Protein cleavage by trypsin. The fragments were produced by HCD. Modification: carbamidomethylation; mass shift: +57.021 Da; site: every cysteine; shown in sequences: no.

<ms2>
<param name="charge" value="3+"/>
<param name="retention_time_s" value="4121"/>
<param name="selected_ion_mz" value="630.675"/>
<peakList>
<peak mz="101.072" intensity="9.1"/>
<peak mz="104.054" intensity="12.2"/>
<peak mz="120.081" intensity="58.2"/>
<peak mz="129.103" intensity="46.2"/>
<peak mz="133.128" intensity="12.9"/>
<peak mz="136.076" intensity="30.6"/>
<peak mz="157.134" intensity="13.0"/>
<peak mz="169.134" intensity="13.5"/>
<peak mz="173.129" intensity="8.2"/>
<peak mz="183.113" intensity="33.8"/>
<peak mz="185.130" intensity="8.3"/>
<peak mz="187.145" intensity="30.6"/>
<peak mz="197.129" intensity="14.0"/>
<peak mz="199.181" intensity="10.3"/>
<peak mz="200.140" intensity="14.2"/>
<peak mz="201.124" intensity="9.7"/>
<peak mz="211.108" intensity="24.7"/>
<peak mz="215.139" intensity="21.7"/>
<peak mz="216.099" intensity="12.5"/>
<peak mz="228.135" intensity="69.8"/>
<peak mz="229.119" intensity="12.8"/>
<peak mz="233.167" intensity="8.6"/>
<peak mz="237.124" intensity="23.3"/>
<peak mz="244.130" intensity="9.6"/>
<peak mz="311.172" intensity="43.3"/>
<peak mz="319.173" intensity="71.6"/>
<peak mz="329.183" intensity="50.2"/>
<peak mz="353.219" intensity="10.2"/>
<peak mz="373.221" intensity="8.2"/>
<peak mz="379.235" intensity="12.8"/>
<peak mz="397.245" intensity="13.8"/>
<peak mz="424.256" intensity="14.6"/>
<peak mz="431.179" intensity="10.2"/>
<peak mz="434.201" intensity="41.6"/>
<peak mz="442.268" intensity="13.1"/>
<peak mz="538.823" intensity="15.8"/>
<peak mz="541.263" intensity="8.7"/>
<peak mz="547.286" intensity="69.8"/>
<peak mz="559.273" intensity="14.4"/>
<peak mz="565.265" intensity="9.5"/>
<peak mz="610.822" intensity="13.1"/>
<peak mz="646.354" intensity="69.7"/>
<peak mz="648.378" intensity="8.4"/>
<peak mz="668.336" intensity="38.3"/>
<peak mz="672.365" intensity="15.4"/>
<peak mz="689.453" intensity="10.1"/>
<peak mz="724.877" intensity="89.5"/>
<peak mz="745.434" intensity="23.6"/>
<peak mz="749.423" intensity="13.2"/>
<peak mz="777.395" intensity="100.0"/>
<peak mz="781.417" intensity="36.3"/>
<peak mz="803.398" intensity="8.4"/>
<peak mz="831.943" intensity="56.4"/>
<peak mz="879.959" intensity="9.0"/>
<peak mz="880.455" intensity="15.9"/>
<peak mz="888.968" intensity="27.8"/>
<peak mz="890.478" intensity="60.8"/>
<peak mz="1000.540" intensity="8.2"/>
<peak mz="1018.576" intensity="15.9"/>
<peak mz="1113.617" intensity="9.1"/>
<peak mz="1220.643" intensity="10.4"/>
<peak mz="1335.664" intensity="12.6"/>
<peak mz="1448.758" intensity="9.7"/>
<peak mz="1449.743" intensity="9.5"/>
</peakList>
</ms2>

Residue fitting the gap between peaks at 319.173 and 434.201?
The interval measures 115.028 and matches aspartate (D), residue mass 115.027.

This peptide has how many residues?
The peptide has 17 residues.

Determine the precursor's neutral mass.
1889.003 Da, i.e. (m/z − 1.00728) × 3.

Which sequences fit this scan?
1) LNTIIDSDKIMVLDSGR (confidence 0.99)

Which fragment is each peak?
| m/z | ion |
|---|---|
| 319.173 | y3 |
| 434.201 | y4 |
| 547.286 | y5 |
| 646.354 | y6 |
| 777.395 | y7 |
| 890.478 | y8 |
| 1018.576 | y9 |
| 1220.643 | y11 |
| 610.822 | y11^2 |
| 1335.664 | y12 |
| 668.336 | y12^2 |
| 1448.758 | y13 |
| 724.877 | y13^2 |
| 781.417 | y14^2 |
| 831.943 | y15^2 |
| 888.968 | y16^2 |
| 228.135 | b2 |
| 329.183 | b3 |
| 442.268 | b4 |
| 1000.540 | b9 |
| 1113.617 | b10 |
| 672.365 | b12^2 |
| 879.959 | y16-H2O^2 |
| 880.455 | y16-NH3^2 |
| 211.108 | b2-NH3 |
| 311.172 | b3-H2O |
| 424.256 | b4-H2O |
| 200.140 | a2 |
| 187.145 | internal-TI-CO |
| 197.129 | internal-TI-H2O |
| 201.124 | internal-ID-CO |
| 215.139 | internal-TI |
| 216.099 | internal-NT |
| 229.119 | internal-ID |
| 244.130 | internal-DK |
| 431.179 | internal-IDSD |
| 104.054 | immonium M |

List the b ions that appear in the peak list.
b2, b3, b4, b9, b10 and b12.